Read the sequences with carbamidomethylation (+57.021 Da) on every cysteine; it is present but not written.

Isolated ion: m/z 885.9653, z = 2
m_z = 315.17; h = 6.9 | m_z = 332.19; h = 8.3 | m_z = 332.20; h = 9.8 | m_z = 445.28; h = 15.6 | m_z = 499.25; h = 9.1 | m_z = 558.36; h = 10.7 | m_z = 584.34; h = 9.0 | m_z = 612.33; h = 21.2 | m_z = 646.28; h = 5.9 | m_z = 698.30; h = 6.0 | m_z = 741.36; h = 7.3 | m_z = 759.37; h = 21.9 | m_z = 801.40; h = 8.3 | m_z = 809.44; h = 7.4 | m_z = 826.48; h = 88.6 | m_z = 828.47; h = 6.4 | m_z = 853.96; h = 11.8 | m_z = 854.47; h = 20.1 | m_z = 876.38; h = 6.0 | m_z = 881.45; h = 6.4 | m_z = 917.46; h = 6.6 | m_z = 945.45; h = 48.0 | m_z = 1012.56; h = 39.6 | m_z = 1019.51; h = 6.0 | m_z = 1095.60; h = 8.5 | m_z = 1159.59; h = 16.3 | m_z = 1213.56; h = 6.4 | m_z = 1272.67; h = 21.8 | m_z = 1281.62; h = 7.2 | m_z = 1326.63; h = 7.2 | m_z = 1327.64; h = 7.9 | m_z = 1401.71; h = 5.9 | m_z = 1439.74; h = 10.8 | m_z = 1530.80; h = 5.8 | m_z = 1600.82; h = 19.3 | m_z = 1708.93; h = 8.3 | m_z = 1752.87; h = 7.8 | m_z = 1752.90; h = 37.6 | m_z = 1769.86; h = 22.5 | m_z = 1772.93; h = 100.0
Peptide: LGAGAELM(+15.99)WPGNIIQGK (prob. 0.99)
Formula: C79H127N21O23S | Error: +1.5 ppm | Matched intensity: 64% | Backbone bonds with an ion: 9 of 16 | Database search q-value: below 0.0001 | Order not shown by the fragments: L1-G2, A3-A5, P10-N12, Q15-K17
Peak labels:
  826.48 y8
  945.45 b9
  1012.56 y9
  759.37 b8
  1272.67 y11
  612.33 b7
  854.47 precursor-CH4SO++ iso1
  1600.82 y15
  1159.59 y10
  445.28 y4
  853.96 precursor-CH4SO++
  1439.74 b14
  558.36 y5
  332.20 y3
  499.25 b6
  584.34 a7
  1095.60 y10-CH4SO
  1327.64 b13 iso1
  741.36 b8-H2O
  1326.63 b13
  315.17 y3-NH3
  917.46 a9
  1213.56 b12
  881.45 b9-CH4SO
  1401.71 y12

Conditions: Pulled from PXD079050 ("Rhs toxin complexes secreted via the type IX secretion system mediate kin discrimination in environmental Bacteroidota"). Material from Chryseobacterium nematophagum was analysed. Conditions of this sample: material: culture supernatant (secreted proteins); genotype: wild type; time: overnight culture; extract: TCA precipitation. Enzyme used for proteolysis: trypsin. The instrument was timsTOF HT.